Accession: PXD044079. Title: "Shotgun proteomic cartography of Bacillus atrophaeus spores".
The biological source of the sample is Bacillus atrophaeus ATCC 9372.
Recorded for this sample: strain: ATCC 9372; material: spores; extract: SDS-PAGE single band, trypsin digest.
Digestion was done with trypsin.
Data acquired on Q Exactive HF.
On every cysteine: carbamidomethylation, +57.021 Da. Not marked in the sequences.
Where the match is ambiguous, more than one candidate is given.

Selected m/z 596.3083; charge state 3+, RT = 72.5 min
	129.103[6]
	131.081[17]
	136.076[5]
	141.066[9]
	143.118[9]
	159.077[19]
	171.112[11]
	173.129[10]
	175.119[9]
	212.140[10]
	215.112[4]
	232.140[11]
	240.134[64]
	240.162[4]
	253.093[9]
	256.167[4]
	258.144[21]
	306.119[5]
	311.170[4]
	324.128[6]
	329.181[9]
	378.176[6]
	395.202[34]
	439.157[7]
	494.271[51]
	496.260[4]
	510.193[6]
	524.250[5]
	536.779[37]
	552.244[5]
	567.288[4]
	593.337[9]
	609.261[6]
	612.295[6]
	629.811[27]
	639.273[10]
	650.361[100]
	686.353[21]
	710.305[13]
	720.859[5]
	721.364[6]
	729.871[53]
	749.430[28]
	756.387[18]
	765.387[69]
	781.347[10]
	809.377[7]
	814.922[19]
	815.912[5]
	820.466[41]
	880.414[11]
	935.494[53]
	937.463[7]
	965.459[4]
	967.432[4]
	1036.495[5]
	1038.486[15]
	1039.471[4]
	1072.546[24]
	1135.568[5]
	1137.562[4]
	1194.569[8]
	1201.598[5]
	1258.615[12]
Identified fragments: {"175.12": "y1", "232.14": "y2", "395.20": "y3", "494.27": "y4", "593.34": "y5", "650.36": "y6", "749.43": "y7", "820.47": "y8", "935.49": "y9", "1072.55": "y10", "536.78": "y10^2", "1201.60": "y11", "1258.62": "y12", "629.81": "y12^2", "686.35": "y13^2", "729.87": "y14^2", "765.39": "y15^2", "814.92": "y16^2", "159.08": "b2", "258.14": "b3", "329.18": "b4", "1038.49": "b11", "1137.56": "b12", "1194.57": "b13", "215.11": "y2-NH3", "378.18": "y3-NH3", "720.86": "y14-H2O^2", "756.39": "y15-H2O^2", "141.07": "b2-H2O", "240.13": "b3-H2O", "311.17": "b4-H2O", "131.08": "a2", "143.12": "VA-CO internal", "171.11": "VA internal", "253.09": "HD internal", "256.17": "VGV internal", "306.12": "GEH-H2O internal", "324.13": "GEH internal", "439.16": "GEHD internal", "136.08": "Imm-Y", "721.36": "y14-H2O^2 13C"}
Best hit: GTVASLGEHDAVGVVYGR
Estimated confidence: 0.99
Mods: none
Explained intensity: 85%
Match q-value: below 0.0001
Protein match: NAD-disulfide oxidoreductase (BATR1942_13880, A0ABM5M0M1)
Protein positions: 353-370
Organism: Bacillus atrophaeus
Neutral mass: 1785.903 Da
Order not shown by the fragments: G1-T2